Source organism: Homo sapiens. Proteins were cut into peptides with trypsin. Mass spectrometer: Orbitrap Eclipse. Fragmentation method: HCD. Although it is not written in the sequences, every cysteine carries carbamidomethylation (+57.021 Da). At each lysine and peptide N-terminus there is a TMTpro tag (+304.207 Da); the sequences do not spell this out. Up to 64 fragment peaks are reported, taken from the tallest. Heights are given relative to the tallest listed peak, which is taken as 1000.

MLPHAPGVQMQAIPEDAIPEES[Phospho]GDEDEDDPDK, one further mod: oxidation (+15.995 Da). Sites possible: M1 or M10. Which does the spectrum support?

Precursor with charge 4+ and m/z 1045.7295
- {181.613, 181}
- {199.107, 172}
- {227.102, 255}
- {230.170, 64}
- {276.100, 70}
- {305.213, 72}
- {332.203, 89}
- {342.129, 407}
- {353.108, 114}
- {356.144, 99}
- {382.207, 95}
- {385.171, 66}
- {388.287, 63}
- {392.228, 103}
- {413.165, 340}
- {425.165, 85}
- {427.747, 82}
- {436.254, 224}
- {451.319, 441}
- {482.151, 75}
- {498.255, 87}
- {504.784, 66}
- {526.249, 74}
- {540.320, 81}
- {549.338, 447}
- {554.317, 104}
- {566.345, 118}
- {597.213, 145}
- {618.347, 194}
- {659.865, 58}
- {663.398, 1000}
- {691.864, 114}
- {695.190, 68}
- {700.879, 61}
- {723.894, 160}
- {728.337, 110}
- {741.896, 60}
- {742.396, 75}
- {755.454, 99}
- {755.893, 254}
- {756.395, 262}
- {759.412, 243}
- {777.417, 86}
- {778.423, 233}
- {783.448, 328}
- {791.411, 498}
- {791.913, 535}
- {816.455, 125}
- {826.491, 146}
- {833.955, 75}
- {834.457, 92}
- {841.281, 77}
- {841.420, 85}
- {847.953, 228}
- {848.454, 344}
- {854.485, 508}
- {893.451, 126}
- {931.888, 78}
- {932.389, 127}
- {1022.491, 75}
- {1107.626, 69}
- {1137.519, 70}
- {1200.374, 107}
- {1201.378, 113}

M10 fits b2 at 549.338, b4 at 783.448 and b5 at 854.485; the alternative, M1, fails to. The modification is placed on M10, which gives MLPHAPGVQM[Oxidation]QAIPEDAIPEES[Phospho]GDEDEDDPDK.

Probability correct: 99%
Ions assigned: internal PE-CO 199.11; internal PE 227.10; internal QM[Oxidation] 276.10; cleaved tag 305.21; y3++ 332.20; internal PED 342.13; internal PEE 356.14; internal PGVQ 382.21; b4++ 392.23; internal PEDA 413.17; b5++ 427.75; b1 436.25; y1 451.32; b7++ 504.78; internal PEDAI 526.25; b2 549.34; b8++ 554.32; y2 566.35; b9++ 618.35; y3 663.40; b10++ 691.86; internal PEES[Phospho]GD 695.19; a4 755.45; b11++ 755.89; b11++ 13C 756.40; y4 778.42; b4 783.45; b12++ 791.41; b12++ 13C 791.91; a5 826.49; b13++ 847.95; b13++ 13C 848.45; b5 854.49; y5 893.45; y14-H3PO4++ 931.89; y14-H3PO4++ 13C 932.39; y6 1022.49; b8 1107.63; y7 1137.52